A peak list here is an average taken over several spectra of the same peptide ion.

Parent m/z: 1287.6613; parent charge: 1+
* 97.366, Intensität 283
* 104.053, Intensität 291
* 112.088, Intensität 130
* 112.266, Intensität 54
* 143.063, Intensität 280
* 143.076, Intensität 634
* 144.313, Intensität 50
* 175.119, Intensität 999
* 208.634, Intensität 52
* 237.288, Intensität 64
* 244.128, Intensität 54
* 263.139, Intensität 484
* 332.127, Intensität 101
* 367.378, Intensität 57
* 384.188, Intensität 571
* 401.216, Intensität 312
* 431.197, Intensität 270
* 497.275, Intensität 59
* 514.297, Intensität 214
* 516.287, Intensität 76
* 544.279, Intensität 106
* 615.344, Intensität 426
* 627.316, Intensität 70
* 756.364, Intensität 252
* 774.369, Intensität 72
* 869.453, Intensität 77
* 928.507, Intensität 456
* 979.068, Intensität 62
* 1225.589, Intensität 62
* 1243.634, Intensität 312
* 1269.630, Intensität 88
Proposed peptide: VMEAIETLPER (0.99)
Modifications: none; Molecular formula: C55H94N14O19S; Intensity explained: 53%; Taxon: Escherichia coli; Residues whose order the peaks leave open: V1-E3, P9-E10
Ion assignments: y1 = 175.12; y3 = 401.22; y4 = 514.30; y5 = 615.34; y8 = 928.51; b4 = 431.20; b5 = 544.28; b7 = 774.37; b7-H2O = 756.36; a5 = 516.29; internal MEA = 332.13; Imm-M = 104.05; Imm-R-NH3 = 112.09

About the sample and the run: The sample was taken from Escherichia coli. Method used for fragmentation: HCD.